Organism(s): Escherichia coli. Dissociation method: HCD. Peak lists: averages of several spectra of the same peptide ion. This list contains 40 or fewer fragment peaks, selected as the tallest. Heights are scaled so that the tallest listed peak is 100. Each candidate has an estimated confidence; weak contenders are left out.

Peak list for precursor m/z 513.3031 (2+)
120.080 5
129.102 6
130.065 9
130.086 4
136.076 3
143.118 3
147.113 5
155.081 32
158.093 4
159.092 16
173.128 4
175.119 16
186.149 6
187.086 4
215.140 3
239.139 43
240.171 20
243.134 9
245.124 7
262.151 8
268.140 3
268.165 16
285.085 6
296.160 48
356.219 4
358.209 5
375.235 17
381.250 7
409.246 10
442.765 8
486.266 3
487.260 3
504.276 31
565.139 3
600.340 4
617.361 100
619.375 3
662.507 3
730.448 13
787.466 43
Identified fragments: 175.119 y_1; 262.151 y_2; 375.235 y_3; 504.276 y_4; 617.361 y_5; 730.448 y_6; 787.466 y_7; 442.765 y_8^2+; 239.139 b_2; 296.160 b_3; 409.246 b_4; 158.093 y_1-NH3; 245.124 y_2-NH3; 358.209 y_3-NH3; 486.266 y_4-H2O; 600.340 y_5-NH3; 268.165 a_3; 381.250 a_4; 155.081 internal PG; 215.140 internal LE-CO; 243.134 internal LE; 356.219 internal ILE
Best match: [Formyl]-LPGILELSR
Confidence in the match: 99%
Chemical formula: C46H80N12O14
Calculated monoisotopic mass: 1024.5917 Da
Source protein: Succinate dehydrogenase flavoprotein subunit (sdhA, P0AC41)
Position in protein: 327-335
Organism: Escherichia coli
Order not fixed by the main ion series: none